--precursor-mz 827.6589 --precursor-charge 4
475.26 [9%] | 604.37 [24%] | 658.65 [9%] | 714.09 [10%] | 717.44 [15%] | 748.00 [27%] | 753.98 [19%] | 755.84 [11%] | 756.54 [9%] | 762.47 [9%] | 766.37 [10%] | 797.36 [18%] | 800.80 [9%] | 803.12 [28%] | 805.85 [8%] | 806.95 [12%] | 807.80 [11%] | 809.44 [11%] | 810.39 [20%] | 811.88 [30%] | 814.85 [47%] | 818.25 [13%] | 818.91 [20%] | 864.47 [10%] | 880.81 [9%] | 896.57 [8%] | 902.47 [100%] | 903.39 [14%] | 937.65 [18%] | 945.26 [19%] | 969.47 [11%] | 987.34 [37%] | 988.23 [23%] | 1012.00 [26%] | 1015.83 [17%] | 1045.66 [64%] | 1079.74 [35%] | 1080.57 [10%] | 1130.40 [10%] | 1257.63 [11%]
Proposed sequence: VEIGKDEVVITGM[Oxidation]DKENVGQTM[Oxidation]ANIEQATR, 90%
Calculated monoisotopic mass: 3306.6072 Da
Mass error: -0.2 ppm
Backbone bonds with an ion: 12 of 29
Measured neutral mass: 3306.606 Da
Order taken from the database: V1-V9, I10-E16, A23-N24, Q27-T29
Identified fragments:
| m/z | ion |
|---|---|
| 475.26 | y4 |
| 604.37 | y5 |
| 717.44 | y6 |
| 902.47 | y8 |
| 969.47 | b9 |
| 880.81 | b16^2+ |
| 937.65 | b17^2+ |
| 987.34 | b18^2+ |
| 658.65 | b18^3+ |
| 1015.83 | b19^2+ |
| 1079.74 | b20^2+ |
| 1130.40 | b21^2+ |
| 753.98 | b21^3+ |
| 945.26 | b26^3+ |
| 1045.66 | b29^3+ |
| 806.95 | b15-H2O^2+ |

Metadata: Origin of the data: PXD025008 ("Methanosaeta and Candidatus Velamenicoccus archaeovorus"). Metaproteomics of a methanogenic limonene-degrading enrichment culture containing Methanosaeta and the Omnitrophica (OP3) epibiont Candidatus Velamenicoccus archaeovorus, to study its predatory metabolism. Two replicate cultures were split by differential centrifugation into three cell fractions (10kS cells, 100S aggregates, 100S cells), each separated by SDS-PAGE into 10 gel slices. Cleaved with trypsin. The instrument in this experiment was LTQ Orbitrap Velos; ions were fragmented by CID. Low-resolution MS/MS; allow 0.5 m/z on fragment masses.